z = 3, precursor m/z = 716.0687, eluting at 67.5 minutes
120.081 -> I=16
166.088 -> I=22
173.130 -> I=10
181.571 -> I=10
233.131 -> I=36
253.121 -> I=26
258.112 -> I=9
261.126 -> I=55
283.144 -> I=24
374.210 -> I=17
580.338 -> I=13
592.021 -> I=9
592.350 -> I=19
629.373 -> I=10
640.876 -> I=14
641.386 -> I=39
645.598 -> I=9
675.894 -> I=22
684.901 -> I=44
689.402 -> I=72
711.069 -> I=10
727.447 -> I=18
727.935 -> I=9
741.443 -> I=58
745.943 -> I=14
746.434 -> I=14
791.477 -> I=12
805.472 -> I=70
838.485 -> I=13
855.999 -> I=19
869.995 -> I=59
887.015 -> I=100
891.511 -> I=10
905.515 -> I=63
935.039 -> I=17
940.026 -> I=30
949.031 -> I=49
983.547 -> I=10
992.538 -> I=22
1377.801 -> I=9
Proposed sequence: PYLPGQLPPPPLYRPRWV - very likely
Modified residues: none | Theoretical neutral mass: 2145.1888 Da | Precursor error: -2.1 ppm | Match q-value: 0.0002 | Organism: Homo sapiens | Observed mass: 2145.184 Da
Fragment assignments:
y9²⁺: 592.350
y10²⁺: 640.876
y11: 1377.801
y11²⁺: 689.402
y12²⁺: 745.943
y14²⁺: 838.485
y15²⁺: 887.015
y16³⁺: 629.373
b2: 261.126
b3: 374.210
y16-NH3²⁺: 935.039
a2: 233.131
int. PGQ: 283.144

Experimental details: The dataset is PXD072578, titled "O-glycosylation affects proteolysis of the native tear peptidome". Origin (species): Homo sapiens. The sample: material: tear fluid; extract: endogenous peptides (10 kDa filtrate). Enzyme: none (no digestion step). Fragmentation was carried out by HCD, with Orbitrap Eclipse as the instrument.